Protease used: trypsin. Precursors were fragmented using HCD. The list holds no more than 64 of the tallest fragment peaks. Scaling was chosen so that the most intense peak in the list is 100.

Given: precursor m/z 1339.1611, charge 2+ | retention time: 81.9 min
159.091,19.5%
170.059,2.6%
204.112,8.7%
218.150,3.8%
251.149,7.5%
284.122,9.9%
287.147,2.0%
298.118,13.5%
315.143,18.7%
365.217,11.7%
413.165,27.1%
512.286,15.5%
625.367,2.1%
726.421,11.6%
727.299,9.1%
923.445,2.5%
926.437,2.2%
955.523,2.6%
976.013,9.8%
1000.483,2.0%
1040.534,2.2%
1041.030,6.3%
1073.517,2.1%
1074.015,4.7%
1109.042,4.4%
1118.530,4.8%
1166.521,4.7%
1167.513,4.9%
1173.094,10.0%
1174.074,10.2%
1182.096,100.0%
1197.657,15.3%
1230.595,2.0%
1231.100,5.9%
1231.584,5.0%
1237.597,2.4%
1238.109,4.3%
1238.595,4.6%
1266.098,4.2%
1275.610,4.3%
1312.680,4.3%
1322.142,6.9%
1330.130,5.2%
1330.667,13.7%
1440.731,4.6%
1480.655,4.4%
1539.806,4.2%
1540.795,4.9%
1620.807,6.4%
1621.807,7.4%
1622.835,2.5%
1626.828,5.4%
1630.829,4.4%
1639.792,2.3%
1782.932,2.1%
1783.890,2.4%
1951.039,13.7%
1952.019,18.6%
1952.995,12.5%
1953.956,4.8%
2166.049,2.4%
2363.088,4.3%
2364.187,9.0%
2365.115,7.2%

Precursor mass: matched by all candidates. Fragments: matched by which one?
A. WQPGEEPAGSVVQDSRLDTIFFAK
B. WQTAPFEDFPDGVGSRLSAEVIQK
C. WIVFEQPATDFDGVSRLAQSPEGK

A, WQPGEEPAGSVVQDSRLDTIFFAK.

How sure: 99%
Annotation: 159.09 imm. W, 218.15 y2, 284.12 PGE internal, 287.15 a2, 298.12 b2-NH3, 315.14 b2, 365.22 y3, 413.17 PGEE internal, 512.29 y4, 625.37 y5, 726.42 y6, 727.30 b6, 976.01 y18++, 1040.53 y19++, 1173.09 y22-H2O++, 1182.10 y22++, 1197.66 y10, 1230.60 b22++, 1237.60 b12, 1266.10 b23++, 1312.68 y11, 1330.67 prec-NH3++, 1440.73 y12, 1480.66 b14, 1539.81 y13, 1782.93 y16, 1951.04 y18, 2166.05 b20